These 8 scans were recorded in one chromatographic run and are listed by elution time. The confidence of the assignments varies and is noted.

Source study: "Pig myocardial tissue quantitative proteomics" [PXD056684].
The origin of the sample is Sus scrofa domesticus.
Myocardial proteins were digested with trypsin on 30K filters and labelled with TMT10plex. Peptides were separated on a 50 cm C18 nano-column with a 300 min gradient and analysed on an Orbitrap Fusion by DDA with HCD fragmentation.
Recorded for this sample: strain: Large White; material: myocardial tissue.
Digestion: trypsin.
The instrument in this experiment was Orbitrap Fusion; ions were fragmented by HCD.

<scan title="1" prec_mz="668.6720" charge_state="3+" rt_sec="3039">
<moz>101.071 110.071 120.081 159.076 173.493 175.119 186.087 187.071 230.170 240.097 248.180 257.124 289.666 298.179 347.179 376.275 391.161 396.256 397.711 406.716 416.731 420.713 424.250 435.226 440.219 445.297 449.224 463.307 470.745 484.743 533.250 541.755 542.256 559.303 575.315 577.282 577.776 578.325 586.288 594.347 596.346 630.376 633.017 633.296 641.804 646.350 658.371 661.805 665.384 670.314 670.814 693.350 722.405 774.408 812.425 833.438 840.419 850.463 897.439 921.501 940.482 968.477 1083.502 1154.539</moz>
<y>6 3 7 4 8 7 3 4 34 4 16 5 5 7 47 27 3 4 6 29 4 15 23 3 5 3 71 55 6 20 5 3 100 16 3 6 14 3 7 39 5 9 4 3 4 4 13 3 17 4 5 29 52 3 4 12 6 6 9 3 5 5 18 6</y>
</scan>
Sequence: (tmt)-H(cam)PGDFGADAQGAMSK(tmt), 90%
Explained intensity: 82%
Peaks accounted for: Q immonium (101.071), H immonium (110.071), F immonium (120.081), int AD-CO (159.076), int QG (186.087), int AD (187.071), cleaved tag (230.170), int AQG (257.124), b3^2 (289.666), b4^2 (347.179), y1 (376.275), int DFGA (391.161), a1 (396.256), y6-H2O^2 (416.731), b5^2 (420.713), b1 (424.250), b6-H2O^2 (440.219), y2-H2O (445.297), b6^2 (449.224), y2 (463.307), b7^2 (484.743), b8-H2O^2 (533.250), b8^2 (542.256), b9^2 (577.776), b3 (578.325), y3 (594.347), b10-NH3^2 (633.296), b10^2 (641.804), b11-NH3^2 (661.805), y4 (665.384), b11^2 (670.314), b11^2 13C (670.814), b4 (693.350), y5 (722.405), a5 (812.425), y6-NH3 (833.438), b5 (840.419), y6 (850.463), b6 (897.439), y7 (921.501), a7 (940.482), b7 (968.477), b8 (1083.502), b9 (1154.539)

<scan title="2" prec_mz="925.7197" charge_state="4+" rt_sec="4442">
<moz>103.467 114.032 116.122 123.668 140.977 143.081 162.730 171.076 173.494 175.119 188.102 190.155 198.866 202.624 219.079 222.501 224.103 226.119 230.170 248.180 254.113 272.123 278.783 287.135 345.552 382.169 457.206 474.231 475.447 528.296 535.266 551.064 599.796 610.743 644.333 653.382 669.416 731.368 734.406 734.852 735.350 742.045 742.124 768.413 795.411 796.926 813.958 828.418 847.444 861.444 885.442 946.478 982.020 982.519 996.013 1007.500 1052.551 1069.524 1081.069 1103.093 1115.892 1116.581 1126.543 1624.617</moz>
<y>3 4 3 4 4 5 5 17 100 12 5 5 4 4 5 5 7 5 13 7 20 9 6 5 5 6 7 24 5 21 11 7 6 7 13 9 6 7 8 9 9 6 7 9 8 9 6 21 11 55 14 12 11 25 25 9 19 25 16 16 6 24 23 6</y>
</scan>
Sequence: (tmt)-GPSGPP(ox)GPDGNK(tmt)GEP(ox)GVLGAP(ox)GTAGPSGPSGLP(ox)GER, 70%; else something else, 30%
Peaks accounted for: int P(ox)G-CO (143.081), int P(ox)G (171.076), y1 (175.119), int AGP (226.119), cleaved tag (230.170), int P(ox)GT-H2O (254.113), int P(ox)GT (272.123), y2-NH3 (287.135), y4-NH3 (457.206), y4 (474.231), b4 (528.296), y11^2 (535.266), y6 (644.333), y7 (731.368), y16^2 (734.852), y16^2 13C (735.350), b12^2 (768.413), b7 (795.411), b13^2 (796.926), y8 (828.418), b14^2 (861.444), y9 (885.442), b16^2 (946.478), b17^2 (996.013), b9 (1007.500), b18^2 (1052.551), y11 (1069.524), b19^2 (1081.069), b20^2 (1116.581), y12 (1126.543)

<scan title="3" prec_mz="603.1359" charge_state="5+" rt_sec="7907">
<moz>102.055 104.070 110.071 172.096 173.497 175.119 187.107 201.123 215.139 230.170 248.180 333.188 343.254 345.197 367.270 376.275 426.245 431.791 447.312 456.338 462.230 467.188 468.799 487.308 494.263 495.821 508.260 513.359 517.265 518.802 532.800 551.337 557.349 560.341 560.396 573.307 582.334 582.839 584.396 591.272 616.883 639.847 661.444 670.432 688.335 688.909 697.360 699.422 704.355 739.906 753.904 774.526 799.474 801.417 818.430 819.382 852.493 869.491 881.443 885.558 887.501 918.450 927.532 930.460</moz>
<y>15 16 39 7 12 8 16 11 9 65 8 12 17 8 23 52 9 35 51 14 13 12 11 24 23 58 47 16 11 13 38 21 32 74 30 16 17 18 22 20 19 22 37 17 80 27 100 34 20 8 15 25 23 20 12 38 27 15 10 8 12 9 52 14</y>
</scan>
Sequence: (tmt)-VK(succ)LEQHVDDLEGSLEQEK(tmt)K(tmt), 90%
Explained intensity: 52%
Peaks accounted for: E immonium (102.055), H immonium (110.071), int SL (201.123), cleaved tag (230.170), y2^2 (367.270), y1 (376.275), y3^2 (431.791), int HVDD (467.188), y4-NH3^2 (487.308), y4^2 (495.821), b6^2 (532.800), y5-H2O^2 (551.337), b2 (557.349), y5^2 (560.341), b7^2 (582.334), b7^2 13C (582.839), y6^2 (616.883), b8^2 (639.847), b3 (670.432), y8^2 (688.909), b9^2 (697.360), b10^2 (753.904), b4 (799.474), b11^2 (818.430), b13-H2O^2 (881.443), b5 (927.532)

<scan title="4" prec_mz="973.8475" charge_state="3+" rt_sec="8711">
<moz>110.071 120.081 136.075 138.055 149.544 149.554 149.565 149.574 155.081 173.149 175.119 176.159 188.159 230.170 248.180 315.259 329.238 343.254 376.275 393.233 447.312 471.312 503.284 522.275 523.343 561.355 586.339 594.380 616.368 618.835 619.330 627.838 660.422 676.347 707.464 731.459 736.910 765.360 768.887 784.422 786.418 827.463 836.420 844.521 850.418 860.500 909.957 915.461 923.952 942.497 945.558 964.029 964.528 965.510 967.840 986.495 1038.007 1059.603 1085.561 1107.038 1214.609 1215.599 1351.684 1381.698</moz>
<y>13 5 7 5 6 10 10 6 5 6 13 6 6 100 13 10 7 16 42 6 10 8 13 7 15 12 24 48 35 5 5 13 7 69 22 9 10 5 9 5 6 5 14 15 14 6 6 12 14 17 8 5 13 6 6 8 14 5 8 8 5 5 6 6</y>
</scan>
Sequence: (tmt)-YENEK(tmt)NN(deam)GAGYFVEHLAFK(tmt) at M+1, 90%
Explained intensity: 51%
Peaks accounted for: H immonium (110.071), F immonium (120.081), Y immonium (136.075), cleaved tag (230.170), y1 (376.275), b1 (393.233), b2 (522.275), y2 (523.343), y3 (594.380), b6^2 (618.835), b7^2 (676.347), y4 (707.464), b4 (765.360), b10^2 (768.887), y12^2 (784.422), y5 (844.521), b11^2 (850.418), b12^2 (923.952), precursor-NH3^3 (967.840), b14^2 (1038.007), b7 (1351.684)

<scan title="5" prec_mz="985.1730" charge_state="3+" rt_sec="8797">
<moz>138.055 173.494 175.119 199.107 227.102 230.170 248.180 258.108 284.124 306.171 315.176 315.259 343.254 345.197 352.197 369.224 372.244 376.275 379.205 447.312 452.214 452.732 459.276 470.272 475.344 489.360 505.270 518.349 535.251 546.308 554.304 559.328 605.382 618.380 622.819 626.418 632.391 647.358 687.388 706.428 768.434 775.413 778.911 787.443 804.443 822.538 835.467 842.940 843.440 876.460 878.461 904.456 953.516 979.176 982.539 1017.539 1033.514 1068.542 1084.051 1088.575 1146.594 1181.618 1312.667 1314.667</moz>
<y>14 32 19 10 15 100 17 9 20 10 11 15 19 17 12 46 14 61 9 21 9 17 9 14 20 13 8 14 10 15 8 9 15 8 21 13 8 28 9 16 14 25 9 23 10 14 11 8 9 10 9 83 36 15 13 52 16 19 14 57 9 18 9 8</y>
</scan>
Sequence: (tmt)-AASSTQELAPEGPATMLN(deam)GQGLQTPPR at M+1, 90%
Explained intensity: 53%
Peaks accounted for: y1 (175.119), int TP (199.107), int PE (227.102), cleaved tag (230.170), int QE (258.108), int PEG (284.124), y3-NH3 (352.197), y3 (369.224), b2 (372.244), int PEGPA (452.214), b3 (459.276), y4 (470.272), b4 (546.308), b5 (647.358), y7 (768.434), b6 (775.413), a7 (876.460), b7 (904.456), y9 (953.516), b8 (1017.539), y10 (1068.542), b9 (1088.575), y11 (1181.618), y12 (1312.667), b11 (1314.667)

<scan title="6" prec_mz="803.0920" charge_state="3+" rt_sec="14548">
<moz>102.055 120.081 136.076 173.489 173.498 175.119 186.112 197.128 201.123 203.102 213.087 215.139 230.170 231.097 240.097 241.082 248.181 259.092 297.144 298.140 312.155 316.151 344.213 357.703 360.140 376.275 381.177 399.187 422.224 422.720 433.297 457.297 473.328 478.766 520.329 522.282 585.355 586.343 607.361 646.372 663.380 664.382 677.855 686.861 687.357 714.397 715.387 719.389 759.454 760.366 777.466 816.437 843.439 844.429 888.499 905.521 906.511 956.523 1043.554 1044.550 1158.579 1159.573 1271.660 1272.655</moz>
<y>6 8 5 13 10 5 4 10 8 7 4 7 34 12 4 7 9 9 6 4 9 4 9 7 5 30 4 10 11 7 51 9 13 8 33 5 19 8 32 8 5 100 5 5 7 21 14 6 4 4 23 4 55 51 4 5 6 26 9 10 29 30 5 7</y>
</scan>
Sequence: (tmt)-NLQEEISDLTEQ(deam)LGSSGK(tmt), 70%; else (tmt)-NLQEEISDLTEQLGSSGK(tmt) at M+1, 20%
Peaks accounted for (top candidate): E immonium (102.055), int LT-H2O (197.128), int IS (201.123), int TE-CO (203.102), int TE-H2O (213.087), int LT (215.139), cleaved tag (230.170), int TE (231.097), int EE-H2O (241.082), int EE (259.092), int ISD-H2O (298.140), int ISD (316.151), b1 (344.213), int TEQ(deam) (360.140), y1 (376.275), y2 (433.297), b2 (457.297), y3 (520.329), b3 (585.355), y4 (607.361), y5-H2O (646.372), y5 (664.382), b4 (714.397), y6-H2O (759.454), y6 (777.466), b5 (843.439), y7-H2O (888.499), y7 (906.511), b6 (956.523), b7 (1043.554), b7 13C (1044.550), b8 (1158.579), b8 13C (1159.573), b9 (1271.660), b9 13C (1272.655)

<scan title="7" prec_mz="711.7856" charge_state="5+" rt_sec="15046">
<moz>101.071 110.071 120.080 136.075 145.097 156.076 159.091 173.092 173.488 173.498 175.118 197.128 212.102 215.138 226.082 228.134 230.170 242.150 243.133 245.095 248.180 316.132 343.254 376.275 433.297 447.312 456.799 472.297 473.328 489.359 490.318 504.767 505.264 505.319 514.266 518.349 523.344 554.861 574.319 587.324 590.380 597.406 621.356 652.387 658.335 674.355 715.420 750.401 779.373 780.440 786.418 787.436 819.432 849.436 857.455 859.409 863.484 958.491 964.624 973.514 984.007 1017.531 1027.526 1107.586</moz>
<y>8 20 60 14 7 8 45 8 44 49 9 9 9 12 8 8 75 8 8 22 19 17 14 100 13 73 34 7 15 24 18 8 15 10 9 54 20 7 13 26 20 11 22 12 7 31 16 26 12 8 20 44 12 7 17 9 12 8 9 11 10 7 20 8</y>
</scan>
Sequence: (tmt)-LEDSLWTGLTDQHIQIPM(ox)AITAENLAAK(tmt) at M+1, 75%; else (tmt)-LEDSLWTGLTDQHIQIP(ox)MAITAENLAAK(tmt) at M+1, 15%
Peaks accounted for (top candidate): Q immonium (101.071), H immonium (110.071), W immonium (159.091), cleaved tag (230.170), int PM(ox)A (316.132), b1 (343.254), y1 (376.275), y2 (447.312), b2 (472.297), y3 (518.349), b3 (587.324), b4 (674.355), b5 (787.436), b6 (973.514), b15^2 (984.007)

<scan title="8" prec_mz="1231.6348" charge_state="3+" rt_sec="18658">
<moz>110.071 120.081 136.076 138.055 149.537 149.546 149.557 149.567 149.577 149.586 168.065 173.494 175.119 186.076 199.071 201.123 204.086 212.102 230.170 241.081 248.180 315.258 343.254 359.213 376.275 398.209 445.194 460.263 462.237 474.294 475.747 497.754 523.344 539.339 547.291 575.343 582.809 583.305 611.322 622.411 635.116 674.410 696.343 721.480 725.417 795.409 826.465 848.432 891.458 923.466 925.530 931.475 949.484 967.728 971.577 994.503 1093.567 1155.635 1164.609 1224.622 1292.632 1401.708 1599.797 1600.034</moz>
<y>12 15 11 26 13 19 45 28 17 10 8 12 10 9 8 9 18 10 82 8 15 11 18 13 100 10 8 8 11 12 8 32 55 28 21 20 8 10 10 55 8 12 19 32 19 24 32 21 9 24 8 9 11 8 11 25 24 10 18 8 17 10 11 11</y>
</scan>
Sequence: (tmt)-SYSEVQAVAGASATLSC(cam)EVAQAQTEVTWYK(tmt), 90%
Explained intensity: 35%
Peaks accounted for: Y immonium (136.076), cleaved tag (230.170), y1 (376.275), y2 (539.339), b4 (696.343), y3 (725.417), b5 (795.409), y4 (826.465), y13^2 (891.458), b6 (923.466), y5 (925.530), b7 (994.503), b8 (1093.567), b9 (1164.609)